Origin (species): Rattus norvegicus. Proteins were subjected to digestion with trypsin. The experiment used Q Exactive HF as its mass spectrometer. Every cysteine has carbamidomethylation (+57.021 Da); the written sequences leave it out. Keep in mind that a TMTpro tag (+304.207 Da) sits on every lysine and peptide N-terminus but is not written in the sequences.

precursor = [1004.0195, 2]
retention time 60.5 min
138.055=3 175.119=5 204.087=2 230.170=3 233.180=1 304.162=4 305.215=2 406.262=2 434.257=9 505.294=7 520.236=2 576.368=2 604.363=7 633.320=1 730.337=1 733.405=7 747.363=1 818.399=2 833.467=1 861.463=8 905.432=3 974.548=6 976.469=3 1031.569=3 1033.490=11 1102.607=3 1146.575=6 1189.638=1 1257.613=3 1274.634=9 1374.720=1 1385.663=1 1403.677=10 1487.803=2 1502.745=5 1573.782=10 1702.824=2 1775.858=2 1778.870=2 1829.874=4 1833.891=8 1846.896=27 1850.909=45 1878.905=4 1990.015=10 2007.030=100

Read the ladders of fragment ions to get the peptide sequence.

Converting the precursor at m/z 1004.0195 (2+) to neutral mass gives 2006.024 Da.

Take water plus a proton (19.018) as the start and read the y series from the C-terminus:
y1 175.119: +156.101 = R
y2 304.162: +129.043 = E
y4 520.236: +216.074 = perhaps D + T, or E + S (order unknown)
y5 633.320: +113.084 = L/I
y6 747.363: +114.043 = N
y7 818.399: +71.036 = A
y8 905.432: +87.033 = S
y9 976.469: +71.037 = A
y10 1033.490: +57.021 = G
y11 1146.575: +113.085 = L/I
y12 1274.634: +128.059 = Q
y13 1403.677: +129.043 = E
y14 1502.745: +99.068 = V
y15 1573.782: +71.037 = A
Step from the final y ion to the whole peptide (MH+): 433.25 = E with the terminal +304.21

b series read N-terminus first; origin at a proton (1.007):
b1 434.257: +433.250 = E with the terminal +304.21
b2 505.294: +71.037 = A
b3 604.363: +99.069 = V
b4 733.405: +129.042 = E
b5 861.463: +128.058 = Q
b6 974.548: +113.085 = L/I
b7 1031.569: +57.021 = G
b8 1102.607: +71.038 = A
b9 1189.638: +87.031 = S
b11 1374.720: +185.082 = perhaps A + N, or G + Q (order unknown)
b12 1487.803: +113.083 = L/I

What the steps support is EAVEQLGASANL{216.074}ER; they leave the rest open. Mass does not tell L from I, so L stands for either.

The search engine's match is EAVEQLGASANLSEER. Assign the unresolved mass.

216.074: SE, 216.075 by calculation
Whole peptide: calculated 2006.024 Da, measured 2006.024.

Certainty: 99%
Peak annotations: 175.119 [y1]; 304.162 [y2]; 520.236 [y4]; 633.320 [y5]; 747.363 [y6]; 818.399 [y7]; 905.432 [y8]; 976.469 [y9]; 1033.490 [y10]; 1146.575 [y11]; 1274.634 [y12]; 1403.677 [y13]; 1502.745 [y14]; 1573.782 [y15]; 434.257 [b1]; 505.294 [b2]; 604.363 [b3]; 733.405 [b4]; 861.463 [b5]; 974.548 [b6]; 1031.569 [b7]; 1102.607 [b8]; 1189.638 [b9]; 1374.720 [b11]; 1487.803 [b12]; 730.337 [y6-NH3]; 1257.613 [y12-NH3]; 1385.663 [y13-H2O]; 406.262 [a1]; 576.368 [a3]; 833.467 [a5]; 2007.030 [p]; 305.215 [cleaved tag]